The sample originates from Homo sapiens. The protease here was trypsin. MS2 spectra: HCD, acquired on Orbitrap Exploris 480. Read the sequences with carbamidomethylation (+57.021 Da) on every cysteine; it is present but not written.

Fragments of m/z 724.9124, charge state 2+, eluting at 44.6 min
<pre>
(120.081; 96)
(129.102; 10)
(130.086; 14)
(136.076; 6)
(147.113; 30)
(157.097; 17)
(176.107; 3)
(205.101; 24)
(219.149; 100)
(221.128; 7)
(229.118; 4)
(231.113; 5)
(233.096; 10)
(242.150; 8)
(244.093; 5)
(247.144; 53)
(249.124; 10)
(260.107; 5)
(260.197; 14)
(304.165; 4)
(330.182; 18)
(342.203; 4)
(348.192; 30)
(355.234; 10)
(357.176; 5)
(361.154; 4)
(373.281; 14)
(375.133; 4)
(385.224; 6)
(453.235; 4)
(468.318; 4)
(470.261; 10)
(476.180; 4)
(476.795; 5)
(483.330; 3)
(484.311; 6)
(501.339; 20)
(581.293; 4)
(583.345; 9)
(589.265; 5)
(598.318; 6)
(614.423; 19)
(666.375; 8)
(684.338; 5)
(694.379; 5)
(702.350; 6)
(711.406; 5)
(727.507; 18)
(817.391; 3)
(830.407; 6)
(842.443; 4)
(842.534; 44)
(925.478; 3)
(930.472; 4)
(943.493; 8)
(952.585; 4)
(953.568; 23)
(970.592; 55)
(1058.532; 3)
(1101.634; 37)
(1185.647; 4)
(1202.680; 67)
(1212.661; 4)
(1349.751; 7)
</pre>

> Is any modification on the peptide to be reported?
None to report.

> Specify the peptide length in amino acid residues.
12 residues.

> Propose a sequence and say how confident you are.
VFTMQDLLQLIK - 0.99

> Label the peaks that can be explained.
147.113: y1+
260.197: y2+
373.281: y3+
501.339: y4+
614.423: y5+
727.507: y6+
842.534: y7+
970.592: y8+
1101.634: y9+
1202.680: y10+
1349.751: y11+
247.144: b2+
348.192: b3+
129.102: y1-H2O+
130.086: y1-NH3+
483.330: y4-H2O+
484.311: y4-NH3+
952.585: y8-H2O+
953.568: y8-NH3+
476.795: y8-H2O++
1185.647: y10-NH3+
666.375: y11-H2O++
330.182: b3-H2O+
817.391: b7-H2O+
930.472: b8-H2O+
1058.532: b9-H2O+
219.149: a2+
205.101: int TM-CO
221.128: int FT-CO
229.118: int DL
231.113: int FT-H2O
233.096: int TM
242.150: int LQ
244.093: int QD
249.124: int FT
260.107: int MQ
342.203: int DLL
355.234: int LLQ
357.176: int QDL
361.154: int TMQ
375.133: int MQD
468.318: int LLQL
470.261: int QDLL
476.180: int TMQD
120.081: immonium F

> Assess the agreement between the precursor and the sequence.
Taking 724.9127 as the calculated m/z, the error equals -0.4 ppm.